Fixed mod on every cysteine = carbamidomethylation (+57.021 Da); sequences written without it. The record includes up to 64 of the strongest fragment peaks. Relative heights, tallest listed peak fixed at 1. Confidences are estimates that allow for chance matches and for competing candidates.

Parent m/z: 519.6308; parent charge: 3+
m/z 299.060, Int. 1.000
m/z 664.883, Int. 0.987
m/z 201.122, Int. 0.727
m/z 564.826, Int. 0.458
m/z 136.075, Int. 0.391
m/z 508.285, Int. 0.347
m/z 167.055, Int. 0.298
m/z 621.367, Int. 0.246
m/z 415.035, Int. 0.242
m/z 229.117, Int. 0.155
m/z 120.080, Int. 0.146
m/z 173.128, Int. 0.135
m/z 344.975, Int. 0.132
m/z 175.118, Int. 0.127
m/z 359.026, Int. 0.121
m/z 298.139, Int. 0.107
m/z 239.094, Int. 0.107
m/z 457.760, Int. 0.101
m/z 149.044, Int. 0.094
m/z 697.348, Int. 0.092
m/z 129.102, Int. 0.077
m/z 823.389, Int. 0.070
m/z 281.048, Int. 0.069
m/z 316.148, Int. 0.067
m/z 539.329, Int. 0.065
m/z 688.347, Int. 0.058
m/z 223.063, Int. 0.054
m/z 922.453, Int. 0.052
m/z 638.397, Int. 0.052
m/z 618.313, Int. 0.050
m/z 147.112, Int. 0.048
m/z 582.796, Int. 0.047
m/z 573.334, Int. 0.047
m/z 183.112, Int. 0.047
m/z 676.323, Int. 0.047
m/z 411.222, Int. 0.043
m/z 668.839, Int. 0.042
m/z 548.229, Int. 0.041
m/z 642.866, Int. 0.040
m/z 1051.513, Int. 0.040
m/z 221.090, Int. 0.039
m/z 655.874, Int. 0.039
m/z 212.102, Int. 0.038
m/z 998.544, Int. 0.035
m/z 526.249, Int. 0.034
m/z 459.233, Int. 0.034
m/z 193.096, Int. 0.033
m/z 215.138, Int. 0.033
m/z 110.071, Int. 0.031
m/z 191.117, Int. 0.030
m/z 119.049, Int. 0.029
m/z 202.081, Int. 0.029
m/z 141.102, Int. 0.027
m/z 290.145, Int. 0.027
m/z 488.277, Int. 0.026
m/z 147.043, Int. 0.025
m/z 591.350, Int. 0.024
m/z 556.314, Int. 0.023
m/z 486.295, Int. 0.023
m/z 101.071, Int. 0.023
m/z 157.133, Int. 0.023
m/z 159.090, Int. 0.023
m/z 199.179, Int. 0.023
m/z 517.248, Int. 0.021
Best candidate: DLSLITGQRPVTTR (almost certain, 99%)
Mass error: +1.5 ppm; Share of listed intensity explained: 45%; Bonds covered: 7 of 13; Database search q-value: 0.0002; Observed mass: 1555.871 Da
Assignments: 101.07 immonium Q; 175.12 y1; 201.12 a2; 215.14 internal IT; 229.12 b2; 298.14 b3-H2O; 316.15 b3; 411.22 b4-H2O; 457.76 y8²⁺; 508.29 y9²⁺; 564.83 y10²⁺; 573.33 y5; 621.37 y11²⁺; 655.87 y12-H2O²⁺; 664.88 y12²⁺

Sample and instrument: The sample was taken from Marchantia polymorpha. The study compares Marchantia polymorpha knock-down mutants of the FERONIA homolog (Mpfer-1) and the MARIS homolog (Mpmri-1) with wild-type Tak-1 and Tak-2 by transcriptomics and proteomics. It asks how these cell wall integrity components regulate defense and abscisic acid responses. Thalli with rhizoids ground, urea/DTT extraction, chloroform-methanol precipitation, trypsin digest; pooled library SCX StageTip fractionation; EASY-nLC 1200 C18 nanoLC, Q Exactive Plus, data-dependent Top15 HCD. Sample details: run type: fraction series; material: thallus with rhizoids; pooled conditions: Tak-1, Tak-2, Mpfer-1, Mpmri-1; extract: strong cation exchange fractionation; fraction: SCX fraction 8. The digest was prepared with trypsin. Spectra were acquired by HCD fragmentation; the instrument was Q Exactive Plus.